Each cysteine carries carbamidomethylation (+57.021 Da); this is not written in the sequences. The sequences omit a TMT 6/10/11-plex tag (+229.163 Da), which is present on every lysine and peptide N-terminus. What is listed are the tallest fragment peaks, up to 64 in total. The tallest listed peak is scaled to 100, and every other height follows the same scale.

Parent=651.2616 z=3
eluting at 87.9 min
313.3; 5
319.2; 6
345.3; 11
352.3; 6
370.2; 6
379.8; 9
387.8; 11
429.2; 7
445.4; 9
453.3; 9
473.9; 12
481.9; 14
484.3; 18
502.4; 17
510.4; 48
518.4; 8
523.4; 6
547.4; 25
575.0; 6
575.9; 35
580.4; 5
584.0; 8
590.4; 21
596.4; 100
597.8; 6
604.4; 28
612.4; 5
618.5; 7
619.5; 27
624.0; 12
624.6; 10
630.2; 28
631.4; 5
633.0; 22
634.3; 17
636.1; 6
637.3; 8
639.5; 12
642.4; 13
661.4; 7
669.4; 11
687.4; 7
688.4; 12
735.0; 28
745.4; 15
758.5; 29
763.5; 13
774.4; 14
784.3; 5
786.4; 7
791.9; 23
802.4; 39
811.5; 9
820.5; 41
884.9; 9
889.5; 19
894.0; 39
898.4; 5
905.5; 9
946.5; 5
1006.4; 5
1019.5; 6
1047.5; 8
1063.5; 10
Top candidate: DPGMGAMGGM(+31.99)GGGMGGGM(+15.99)F
Estimated probability: 30%
Close rivals: DPGMGAMGGMGGGM(+31.99)GGGM(+15.99)F 5%
The doubt is over which residue is modified.
Neutral mass: 1950.763 Da
Identified fragments for the leading candidate: y2 (313.3); b1 (345.3); y3-H2O (352.3); y3 (370.2); y5 (484.3); b9++ (502.4); b10-H2O++ (575.0); b10++ (584.0); b13++ or b5-H2O (669.4); b5 (687.4); b14++ (735.0); b6 (758.5); b15++ (763.5); y9 (786.4); b16++ (791.9); b17-H2O++ (811.5); b17++ (820.5); b18-H2O++ (884.9); b7 (889.5); b18++ (894.0); b8 (946.5); y11 (1006.4); y12 (1063.5)

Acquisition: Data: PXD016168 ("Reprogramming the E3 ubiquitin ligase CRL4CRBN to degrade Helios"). Organism(s): Homo sapiens. Conditions of this sample: run type: fraction series; strain: Jurkat; material: cells; health: T-cell acute lymphoblastic leukemia cell line; time: 4 hours; tmt channels: vehicle (DMSO) x3, ALV1 1 µM, ALV2 1 µM; fraction: 12. The sample was digested using trypsin. Spectra from Orbitrap Fusion Lumos, fragmentation method CID. MS2 resolution: low (0.5 m/z tolerance).